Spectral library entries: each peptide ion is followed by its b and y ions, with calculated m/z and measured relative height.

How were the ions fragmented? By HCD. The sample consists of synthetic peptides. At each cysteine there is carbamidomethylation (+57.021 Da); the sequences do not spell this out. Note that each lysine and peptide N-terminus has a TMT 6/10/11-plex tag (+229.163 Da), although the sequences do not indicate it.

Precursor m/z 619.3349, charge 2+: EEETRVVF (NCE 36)
166.086/0.15 y1
265.155/0.10 y2
359.213/0.22 b1
437.727/0.99 b5²⁺
487.261/0.22 b6²⁺
488.255/0.33 b2
520.324/0.03 y4
536.795/0.41 b7²⁺
617.298/1.00 b3
621.372/0.71 y5
718.346/0.22 b4
750.414/0.17 y6
879.457/0.39 y7
973.515/0.05 b6

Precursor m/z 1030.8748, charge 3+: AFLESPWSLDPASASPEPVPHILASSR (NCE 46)
175.119/0.16 y1
262.151/0.05 y2
301.207/0.72 b1
349.183/0.04 y3
392.227/0.20 y7²⁺
420.220/0.14 y4
440.754/0.04 y8²⁺
448.276/0.99 b2
561.360/0.65 b3
646.388/0.23 y6
690.402/1.00 b4
777.434/0.72 b5
783.447/0.06 y7
874.487/0.04 b6
880.500/0.29 y8
979.568/0.03 y9
1060.567/0.06 b7
1076.621/0.20 y10
1147.599/0.04 b8
1302.716/0.09 y12
1375.710/0.03 b10
1389.749/0.02 y13

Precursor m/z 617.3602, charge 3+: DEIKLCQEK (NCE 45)
345.197/1.00 b1
376.276/0.88 y1
472.794/0.25 b4²⁺
474.240/0.93 b2
505.318/0.29 y2
529.337/0.06 b5²⁺
587.324/0.37 b3
609.352/0.09 b6²⁺
632.378/0.07 y6²⁺
633.377/0.18 y3
673.381/0.05 b7²⁺
688.920/0.02 y7²⁺
737.902/0.03 b8²⁺
753.442/0.04 y8²⁺
793.408/0.26 y4
906.492/0.19 y5
944.582/0.04 b4

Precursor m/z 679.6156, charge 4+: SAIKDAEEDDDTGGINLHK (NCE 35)
257.171/0.46 y2²⁺
313.713/0.12 y3²⁺
317.202/0.04 b1
370.734/0.13 y4²⁺
376.276/0.76 y1
388.239/0.05 b2
427.276/0.04 y5²⁺
429.794/0.11 b4²⁺
455.787/0.04 y6²⁺
484.298/0.04 y7²⁺
487.308/0.39 b5²⁺
501.323/0.05 b3
513.335/0.84 y2
522.826/0.16 b6²⁺
534.822/0.09 y8²⁺
587.348/0.25 b7²⁺
592.335/0.03 y9²⁺
626.419/0.18 y3
651.869/0.19 b8²⁺
709.382/0.25 b9²⁺
740.462/0.27 y4
766.896/0.27 b10²⁺
824.409/0.53 b11²⁺
871.923/0.02 y14²⁺
874.933/0.13 b12²⁺
903.444/0.22 b13²⁺
931.955/1.00 b14²⁺
967.589/0.04 y7
973.608/0.04 b5
988.497/0.15 b15²⁺
1045.518/0.19 b16²⁺
1102.060/0.03 b17²⁺

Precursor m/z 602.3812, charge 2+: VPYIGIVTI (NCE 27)
132.102/0.05 y1
233.150/0.74 y2
329.239/0.11 b1
332.218/0.11 y3
589.355/0.12 b3
702.439/0.18 b4
759.460/1.00 b5
872.544/0.86 b6
971.613/0.52 b7
1072.660/0.02 b8

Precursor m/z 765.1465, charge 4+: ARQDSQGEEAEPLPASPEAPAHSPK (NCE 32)
349.213/0.16 y4²⁺
350.701/0.14 b4²⁺
376.276/0.09 y1
384.732/0.02 y5²⁺
433.258/0.31 y6²⁺
458.246/0.02 b6²⁺
468.777/0.24 y7²⁺
473.259/0.08 y12³⁺
473.328/0.58 y2
486.757/0.02 b7²⁺
551.278/0.08 b8²⁺
560.361/0.39 y3
581.825/0.30 y9²⁺
615.799/0.22 b9²⁺
625.341/0.12 y10²⁺
651.318/0.23 b10²⁺
660.859/0.04 y11²⁺
697.419/0.16 y4
700.394/0.14 b4
709.385/0.54 y12²⁺
715.839/1.00 b11²⁺
764.365/0.28 b12²⁺
768.457/0.06 y5
814.454/0.24 y14²⁺
820.908/0.75 b13²⁺
825.073/0.02 y22³⁺
833.409/0.06 b22³⁺
862.419/0.09 b23³⁺
865.509/0.36 y6
869.434/0.03 b14²⁺
878.975/0.03 y15²⁺
904.952/0.16 b15²⁺
915.485/0.02 b6
936.546/0.05 y7
948.468/0.23 b16²⁺
1061.516/0.18 b18²⁺
1065.589/0.02 y8
1097.035/0.15 b19²⁺
1101.549/0.03 b8
1162.642/0.09 y9
1181.080/0.06 b21²⁺
1230.591/0.03 b9
1249.674/0.03 y10
1301.628/0.03 b10
1320.711/0.02 y11
1417.764/0.03 y12
1430.671/0.16 b11
1640.808/0.08 b13